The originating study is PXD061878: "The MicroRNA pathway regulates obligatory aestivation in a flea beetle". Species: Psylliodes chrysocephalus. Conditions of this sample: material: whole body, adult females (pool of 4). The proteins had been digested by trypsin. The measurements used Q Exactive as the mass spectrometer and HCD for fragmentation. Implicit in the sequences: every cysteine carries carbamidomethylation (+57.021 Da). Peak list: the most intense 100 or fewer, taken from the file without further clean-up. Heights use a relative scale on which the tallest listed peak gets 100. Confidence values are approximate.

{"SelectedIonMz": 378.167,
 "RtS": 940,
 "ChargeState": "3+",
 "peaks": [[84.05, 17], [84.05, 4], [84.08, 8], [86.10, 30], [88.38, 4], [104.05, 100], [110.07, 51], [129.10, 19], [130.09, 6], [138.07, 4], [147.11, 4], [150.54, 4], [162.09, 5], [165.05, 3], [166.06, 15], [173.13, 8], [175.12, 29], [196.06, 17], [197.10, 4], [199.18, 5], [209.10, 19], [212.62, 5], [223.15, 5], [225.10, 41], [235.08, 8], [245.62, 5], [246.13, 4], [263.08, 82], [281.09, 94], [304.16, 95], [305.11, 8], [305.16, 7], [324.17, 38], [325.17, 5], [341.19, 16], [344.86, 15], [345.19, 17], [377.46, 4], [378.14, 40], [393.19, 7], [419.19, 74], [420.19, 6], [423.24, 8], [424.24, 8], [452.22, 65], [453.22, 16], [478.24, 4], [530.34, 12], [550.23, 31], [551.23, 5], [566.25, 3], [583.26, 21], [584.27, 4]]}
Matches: {"SHVQMMDER": 0.99}
PTMs: none
Elemental formula: C44H73N15O16S2
Calculated monoisotopic mass: 1131.4801 Da
Explained intensity: 53%
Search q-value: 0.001
Neutral mass: 1131.479 Da
Order not shown by the fragments: S1-H2
Peak annotations:
E-H2O immonium	84.05
M immonium	104.05
H immonium	110.07
y1	175.12
a2	197.10
b2	225.10
y2	304.16
y2+i	305.16
b3	324.17
b3+i	325.17
y3	419.19
y3+i	420.19
b4	452.22
y4	550.23
y4+i	551.23
b5	583.26
b5+i	584.27